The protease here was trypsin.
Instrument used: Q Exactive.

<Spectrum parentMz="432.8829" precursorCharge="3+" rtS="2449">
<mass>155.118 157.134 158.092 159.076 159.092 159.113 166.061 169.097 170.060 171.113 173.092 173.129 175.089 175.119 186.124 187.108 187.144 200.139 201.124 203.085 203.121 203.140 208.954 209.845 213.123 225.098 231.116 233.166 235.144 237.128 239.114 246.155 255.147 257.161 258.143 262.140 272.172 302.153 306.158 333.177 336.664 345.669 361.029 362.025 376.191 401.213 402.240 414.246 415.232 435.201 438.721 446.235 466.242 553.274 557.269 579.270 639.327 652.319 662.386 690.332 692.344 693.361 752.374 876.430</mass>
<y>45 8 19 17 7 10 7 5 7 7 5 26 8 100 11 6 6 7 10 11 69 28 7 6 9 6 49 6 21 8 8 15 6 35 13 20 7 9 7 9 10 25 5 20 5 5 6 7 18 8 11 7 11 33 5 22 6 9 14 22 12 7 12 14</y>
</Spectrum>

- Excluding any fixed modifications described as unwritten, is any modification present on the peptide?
  Nope.

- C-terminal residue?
  Arginine (R)

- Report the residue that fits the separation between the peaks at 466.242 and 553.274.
  The two peaks differ by 87.032; this matches serine (S), residue mass 87.032.

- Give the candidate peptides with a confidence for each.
    GTYVSVHSSGFR, 0.99

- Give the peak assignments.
  y1-NH3 158.092, b2 159.076, y1 175.119, y6-H2O++ 336.664, y6++ 345.669, y8++ 438.721, y4 466.242, y5 553.274, y6 690.332, y8 876.430

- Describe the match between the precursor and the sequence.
  Computed m/z 432.8826, giving +0.8 ppm error.

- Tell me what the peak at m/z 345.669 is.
  You are looking at y6++ at m/z 345.669, which corresponds to the last 6 residues (HSSGFR), charge 2+.

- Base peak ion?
  Ion: y1. m/z: 175.119. Corresponds to the last residue (R), charge 1+.

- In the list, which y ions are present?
  y1, y4, y5, y6 and y8.